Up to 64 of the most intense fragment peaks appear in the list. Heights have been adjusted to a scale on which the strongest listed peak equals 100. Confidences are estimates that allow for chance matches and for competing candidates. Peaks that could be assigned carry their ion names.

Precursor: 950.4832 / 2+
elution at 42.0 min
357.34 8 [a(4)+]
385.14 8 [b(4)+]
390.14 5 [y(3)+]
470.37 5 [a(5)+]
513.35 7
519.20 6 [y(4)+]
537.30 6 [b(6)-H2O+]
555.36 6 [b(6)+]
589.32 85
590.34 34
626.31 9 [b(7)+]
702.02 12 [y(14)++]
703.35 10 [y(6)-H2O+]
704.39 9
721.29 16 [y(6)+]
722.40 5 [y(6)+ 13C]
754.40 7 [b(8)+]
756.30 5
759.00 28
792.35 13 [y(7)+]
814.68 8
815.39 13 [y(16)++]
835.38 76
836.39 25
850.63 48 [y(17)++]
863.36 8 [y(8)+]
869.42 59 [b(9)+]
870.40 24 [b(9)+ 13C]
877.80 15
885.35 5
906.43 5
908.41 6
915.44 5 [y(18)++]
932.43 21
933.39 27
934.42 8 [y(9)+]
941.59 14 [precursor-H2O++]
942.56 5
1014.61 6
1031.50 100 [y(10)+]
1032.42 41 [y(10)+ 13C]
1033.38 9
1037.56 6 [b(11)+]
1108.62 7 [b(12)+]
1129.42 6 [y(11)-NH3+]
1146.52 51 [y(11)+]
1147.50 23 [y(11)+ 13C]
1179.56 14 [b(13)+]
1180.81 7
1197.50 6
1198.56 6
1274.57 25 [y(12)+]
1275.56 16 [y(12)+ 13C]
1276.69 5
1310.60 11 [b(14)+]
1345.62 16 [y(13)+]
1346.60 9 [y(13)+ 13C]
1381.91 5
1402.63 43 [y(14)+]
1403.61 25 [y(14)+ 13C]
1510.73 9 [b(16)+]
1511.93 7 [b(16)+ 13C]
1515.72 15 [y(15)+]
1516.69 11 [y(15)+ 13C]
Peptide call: AEAILGAKDPAAAMAENEK
Chance of being right: 99%
Could also be: none
PTMs: none | Calculated mass: 1898.9408 Da | Error: +5.8 ppm | Bond coverage: 16 of 18 | Protein match: Thiol:disulfide interchange protein (BAE27_10760, A0A1E7YL24) | Residues: 186-204 | Organism: Acidithiobacillus caldus

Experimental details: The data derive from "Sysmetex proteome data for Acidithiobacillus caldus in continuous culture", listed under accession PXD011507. Biological source: Acidithiobacillus caldus. Recorded for this sample: strain: DSM 8584; genome: GCF_000175575.2; setting: axenic continuous culture, 38 °C; medium: Mackintosh basal salt medium with 5 mM potassium tetrathionate, pH 2.0. Peptides were generated by digestion with trypsin. Tandem mass spectra were obtained on LTQ Orbitrap Elite by means of CID fragmentation. MS2 resolution: low (0.5 m/z tolerance).